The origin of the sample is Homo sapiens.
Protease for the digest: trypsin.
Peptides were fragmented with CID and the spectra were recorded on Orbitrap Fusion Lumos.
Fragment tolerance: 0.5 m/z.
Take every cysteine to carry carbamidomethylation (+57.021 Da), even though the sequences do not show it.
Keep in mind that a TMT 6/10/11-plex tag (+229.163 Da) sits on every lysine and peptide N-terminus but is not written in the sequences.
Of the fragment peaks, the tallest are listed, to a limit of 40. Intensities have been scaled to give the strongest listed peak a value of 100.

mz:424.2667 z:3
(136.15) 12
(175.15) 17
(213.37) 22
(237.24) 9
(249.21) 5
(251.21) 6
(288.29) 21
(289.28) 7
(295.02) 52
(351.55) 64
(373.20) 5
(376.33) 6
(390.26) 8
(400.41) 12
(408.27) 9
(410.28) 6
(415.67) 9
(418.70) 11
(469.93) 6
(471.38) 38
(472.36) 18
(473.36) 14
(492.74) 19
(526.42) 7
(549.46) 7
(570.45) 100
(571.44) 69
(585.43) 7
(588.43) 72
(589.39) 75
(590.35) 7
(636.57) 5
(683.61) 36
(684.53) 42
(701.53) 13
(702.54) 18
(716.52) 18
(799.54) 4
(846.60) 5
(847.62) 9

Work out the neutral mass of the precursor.
That works out to 1269.778 Da: (m/z − 1.00728) × 3.

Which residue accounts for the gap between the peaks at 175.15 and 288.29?
The gap equals 113.14 and corresponds to leucine or isoleucine (L/I), which has a residue mass of 113.08.

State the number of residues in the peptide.
Number of residues: 9.

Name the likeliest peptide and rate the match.
1) ALGVLYHLR | 99%

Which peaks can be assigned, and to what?
136.15 → imm(Y)
175.15 → y1
213.37 → y3(2+)
288.29 → y2
295.02 → y4(2+)
351.55 → y5(2+)
408.27 → y3-NH3
418.70 → parent-H2O(3+)
471.38 → b3
492.74 → b7(2+)
570.45 → b4
588.43 → y4
683.61 → b5
701.53 → y5
846.60 → b6

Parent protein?
Coatomer subunit gamma-2 (COPG2, Q9UBF2), residues 196 to 204.

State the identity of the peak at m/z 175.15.
m/z 175.15: y1, the last residue (R), charge 1+.

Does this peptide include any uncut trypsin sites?
Count: 0.

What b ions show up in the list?
b3, b4, b5, b6 and b7.